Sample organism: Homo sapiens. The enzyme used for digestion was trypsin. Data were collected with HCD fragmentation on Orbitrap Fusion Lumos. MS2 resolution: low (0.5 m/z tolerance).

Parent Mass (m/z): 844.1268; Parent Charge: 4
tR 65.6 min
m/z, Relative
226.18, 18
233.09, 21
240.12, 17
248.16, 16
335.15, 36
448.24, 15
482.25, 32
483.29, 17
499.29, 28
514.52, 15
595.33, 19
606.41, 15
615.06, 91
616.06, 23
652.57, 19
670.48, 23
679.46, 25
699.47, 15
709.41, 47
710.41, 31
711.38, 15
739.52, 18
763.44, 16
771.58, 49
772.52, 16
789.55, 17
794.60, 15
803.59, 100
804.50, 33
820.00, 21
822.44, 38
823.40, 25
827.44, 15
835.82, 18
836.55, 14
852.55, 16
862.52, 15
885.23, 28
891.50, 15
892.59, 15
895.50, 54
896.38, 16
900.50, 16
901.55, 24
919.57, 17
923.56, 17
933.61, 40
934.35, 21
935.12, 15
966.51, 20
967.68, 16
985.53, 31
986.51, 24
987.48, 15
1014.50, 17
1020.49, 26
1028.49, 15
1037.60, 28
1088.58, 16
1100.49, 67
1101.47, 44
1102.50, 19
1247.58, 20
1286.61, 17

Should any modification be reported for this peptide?
Yes; oxidation on M10 and trioxidation on C17.

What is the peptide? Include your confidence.
KPFGNSLFHM[+15.9949]EDGEPYC[+47.9847]EKDYINLFSTK
Posterior probability: 0.85
Alternative assignments: none close

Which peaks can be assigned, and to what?
226.18: b2
248.16: y2
335.15: y3
482.25: y4
595.33: y5
615.06: y10++
652.57: y16+++ or b11++
679.46: y11++
709.41: y6
803.59: b14++
822.44: y7
823.40: y7 13C
836.55: y13++
885.23: y14++
891.50: b8
933.61: b16++
985.53: y8
986.51: y8 13C
1028.49: b9
1100.49: y9
1101.47: y9 13C
1286.61: b11-H2O

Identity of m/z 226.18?
Identity of m/z 226.18: b2 - the first 2 residues (KP), charge 1+.

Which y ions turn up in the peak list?
y2, y3, y4, y5, y6, y7, y8, y9, y10, y11, y13 and y14.